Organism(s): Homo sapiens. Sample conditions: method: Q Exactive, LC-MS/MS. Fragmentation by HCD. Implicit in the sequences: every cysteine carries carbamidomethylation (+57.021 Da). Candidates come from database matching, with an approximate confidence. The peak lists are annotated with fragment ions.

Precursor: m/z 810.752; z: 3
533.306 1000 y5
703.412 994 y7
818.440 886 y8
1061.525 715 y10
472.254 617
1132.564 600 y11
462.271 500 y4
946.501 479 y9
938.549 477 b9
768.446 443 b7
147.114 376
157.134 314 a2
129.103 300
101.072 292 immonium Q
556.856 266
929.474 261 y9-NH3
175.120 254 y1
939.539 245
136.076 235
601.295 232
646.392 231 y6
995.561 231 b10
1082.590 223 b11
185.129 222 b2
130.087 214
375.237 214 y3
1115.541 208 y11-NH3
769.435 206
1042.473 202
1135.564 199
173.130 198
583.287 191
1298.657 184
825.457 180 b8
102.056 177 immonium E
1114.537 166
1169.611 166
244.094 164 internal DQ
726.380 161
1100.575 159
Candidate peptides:
  ALQGRLEGLGSSEADQDGLASTVR - 0.99
Intensity explained: 68% | Protein: Cytoskeleton-associated protein 4 (CKAP4, Q07065) | Species: Homo sapiens | Measured neutral mass: 2429.234 Da | Order not fixed by the main ion series: A1-L2, Q3-E7, S12-E13, T22-V23